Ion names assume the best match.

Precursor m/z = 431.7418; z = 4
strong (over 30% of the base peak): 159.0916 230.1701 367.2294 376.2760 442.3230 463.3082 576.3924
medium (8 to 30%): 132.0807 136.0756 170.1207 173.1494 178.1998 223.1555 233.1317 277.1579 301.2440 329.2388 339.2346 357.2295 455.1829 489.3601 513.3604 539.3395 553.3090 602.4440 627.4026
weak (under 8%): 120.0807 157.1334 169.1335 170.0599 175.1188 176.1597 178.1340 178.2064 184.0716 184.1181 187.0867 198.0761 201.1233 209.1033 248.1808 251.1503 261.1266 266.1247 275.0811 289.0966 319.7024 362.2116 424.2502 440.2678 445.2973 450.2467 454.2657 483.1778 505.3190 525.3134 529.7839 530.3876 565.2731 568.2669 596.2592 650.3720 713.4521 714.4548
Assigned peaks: 230.1701 tag ion, 376.2760 y1+, 367.2294 b1+, 159.0916 immonium W, 463.3082 y2+, 576.3924 y3+, 553.3090 b2+, 339.2346 a1+, 277.1579 b2++, 357.2295 y4++, 223.1555 y2-H2O++, 275.0811 internal GC(cam)G, 525.3134 a2+, 251.1503 internal HL, 201.1233 internal LS, 184.1181 b1++, 289.0966 internal C(cam)GA, 713.4521 y4+, 266.1247 internal GAH, 529.7839 y8++, 209.1033 internal AH, 362.2116 b4++, 445.2973 y2-H2O+
Likeliest peptide: (tmt)-HWIGC(cam)GAHLSK(tmt) [99%]
Modified residues: a TMT 6/10/11-plex tag on the N-terminus, carbamidomethylation on C5 and a TMT 6/10/11-plex tag on K11 | Formula: C72[13C]8H124N20[15N]2O18S | Error: -0.7 ppm | Share of listed intensity explained: 61% | Protein: Small ribosomal subunit protein bS16m (Mrps16, Q9CPX7) | Residues: 75-85 | Taxon: Mus musculus | Precursor neutral mass: 1722.938 Da

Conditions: The sample comes from Mus musculus. Sample conditions: run type: fraction series; material: liver; genotype: Hlcs floxed; time: 24 h fasted; tmt mix: eGFP-injected control and iCre-injected Hlcs liver knockout; fraction: 11. Digested with trypsin. Measured on Orbitrap Fusion Lumos (HCD).